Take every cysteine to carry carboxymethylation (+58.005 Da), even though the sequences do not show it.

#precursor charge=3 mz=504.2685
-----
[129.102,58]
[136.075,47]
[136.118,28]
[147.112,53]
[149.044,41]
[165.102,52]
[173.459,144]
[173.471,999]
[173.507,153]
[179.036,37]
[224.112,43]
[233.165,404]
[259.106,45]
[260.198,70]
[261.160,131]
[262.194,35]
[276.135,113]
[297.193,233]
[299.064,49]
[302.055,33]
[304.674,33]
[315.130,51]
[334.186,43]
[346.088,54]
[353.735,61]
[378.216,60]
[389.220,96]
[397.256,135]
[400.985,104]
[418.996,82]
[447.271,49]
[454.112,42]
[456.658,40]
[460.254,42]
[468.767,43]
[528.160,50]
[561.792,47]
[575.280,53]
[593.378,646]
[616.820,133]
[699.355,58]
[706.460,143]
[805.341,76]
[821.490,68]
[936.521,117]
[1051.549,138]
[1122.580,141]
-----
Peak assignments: [(147.112, "y1"), (260.198, "y2"), (397.256, "y3"), (593.378, "y5"), (297.193, "y5^2"), (706.460, "y6"), (353.735, "y6^2"), (821.490, "y7"), (936.521, "y8"), (468.767, "y8^2"), (1051.549, "y9"), (1122.580, "y10"), (561.792, "y10^2"), (699.355, "y12^2"), (261.160, "b2"), (389.220, "b3"), (460.254, "b4"), (575.280, "b5"), (805.341, "b7"), (129.102, "y1-18"), (616.820, "y11-18^2"), (233.165, "a2"), (276.135, "FQ internal"), (315.130, "QAD internal"), (334.186, "PVH internal"), (346.088, "DN[Deamidated]D internal"), (447.271, "LPVH internal")]
Peptide call: IFQADN[Deamidated]DLPVHLK [0.99]
Molecular formula: C69H107N17O21
Theoretical neutral mass: 1509.7827 Da
Precursor mass error: +0.6 ppm
Share of listed intensity explained: 61%
Bonds covered: 11 of 12
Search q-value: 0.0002
Stretches of unproven order: P9-V10

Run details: Taxon: Sus scrofa. The sample: material: vocal fold; treatment: native (not decellularized). The protein sample was treated with trypsin for digestion. Data acquired on Orbitrap Fusion.